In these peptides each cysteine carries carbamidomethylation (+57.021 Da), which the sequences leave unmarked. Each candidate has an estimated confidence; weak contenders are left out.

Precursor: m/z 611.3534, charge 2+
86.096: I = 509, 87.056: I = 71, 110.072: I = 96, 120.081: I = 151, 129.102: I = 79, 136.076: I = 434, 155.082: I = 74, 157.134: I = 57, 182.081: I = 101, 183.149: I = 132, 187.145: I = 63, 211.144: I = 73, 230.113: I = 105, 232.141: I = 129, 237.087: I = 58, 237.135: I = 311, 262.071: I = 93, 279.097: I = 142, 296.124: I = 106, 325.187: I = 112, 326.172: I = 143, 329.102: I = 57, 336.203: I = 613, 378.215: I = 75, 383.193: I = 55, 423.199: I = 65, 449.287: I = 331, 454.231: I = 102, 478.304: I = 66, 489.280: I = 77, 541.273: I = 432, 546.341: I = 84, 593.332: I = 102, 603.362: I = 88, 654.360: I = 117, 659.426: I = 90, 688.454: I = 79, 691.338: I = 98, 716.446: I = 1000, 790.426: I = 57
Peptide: VHVLPLGPLNY - very high
Modified residues: none
Mass error: +0.4 ppm
Matched intensity: 67%
Bond coverage: 8 of 10
Specificity: one end was not made by the enzyme
Stretches of unproven order: V1-H2, P8-L9
Peak identities: 86.096 is imm(L/I) | 87.056 is imm(N) | 110.072 is imm(H) | 136.076 is imm(Y) | 155.082 is internal GP | 182.081 is y1 | 183.149 is internal LP-CO | 211.144 is internal LP | 237.135 is b2 | 279.097 is y2-NH3 | 296.124 is y2 | 325.187 is internal PLN | 336.203 is b3 | 449.287 is b4 | 478.304 is internal PLGPL | 546.341 is b5 | 659.426 is b6 | 688.454 is a7 | 716.446 is b7

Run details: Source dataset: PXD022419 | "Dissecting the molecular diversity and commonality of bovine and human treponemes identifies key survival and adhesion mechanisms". Sample details: organism: Treponema phagedenis; material: cell pellet. Cleaved with trypsin. What were the spectra measured on? Q Exactive.